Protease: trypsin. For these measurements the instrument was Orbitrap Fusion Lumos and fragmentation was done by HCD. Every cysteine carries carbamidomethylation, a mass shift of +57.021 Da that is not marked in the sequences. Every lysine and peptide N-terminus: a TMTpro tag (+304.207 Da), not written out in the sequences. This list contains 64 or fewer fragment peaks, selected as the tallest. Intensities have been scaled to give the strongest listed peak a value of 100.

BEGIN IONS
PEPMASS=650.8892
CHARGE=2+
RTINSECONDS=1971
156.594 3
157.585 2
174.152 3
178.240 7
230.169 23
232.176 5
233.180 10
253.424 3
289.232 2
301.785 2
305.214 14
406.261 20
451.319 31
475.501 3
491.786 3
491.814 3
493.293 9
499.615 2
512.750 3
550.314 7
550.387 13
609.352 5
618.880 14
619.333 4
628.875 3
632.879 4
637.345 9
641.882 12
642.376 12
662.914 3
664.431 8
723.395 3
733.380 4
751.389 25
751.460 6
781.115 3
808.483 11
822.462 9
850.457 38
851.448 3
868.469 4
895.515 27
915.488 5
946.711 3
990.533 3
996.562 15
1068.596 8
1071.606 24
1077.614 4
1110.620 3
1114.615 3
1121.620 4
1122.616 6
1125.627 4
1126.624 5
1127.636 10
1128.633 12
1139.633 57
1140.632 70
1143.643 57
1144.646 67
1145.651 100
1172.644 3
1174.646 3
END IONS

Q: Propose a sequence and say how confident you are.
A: TSGSNVK
Estimated probability: 99%
Also possible: none

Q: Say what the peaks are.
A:
tag ion: 305.214
b1: 406.261
y1: 451.319
b2: 493.293
b3: 550.314
y2: 550.387
a4: 609.352
b4-H2O: 619.333
b4: 637.345
p-H2O^2: 641.882
p-NH3^2: 642.376
y3: 664.431
a5: 723.395
b5-H2O: 733.380
b5: 751.389
y4: 751.460
y5: 808.483
a6: 822.462
b6: 850.457
y6: 895.515

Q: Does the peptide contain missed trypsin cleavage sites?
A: No.

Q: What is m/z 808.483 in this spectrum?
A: Ion: y5. m/z: 808.483. Corresponds to the last 5 residues (GSNVK), charge 1+.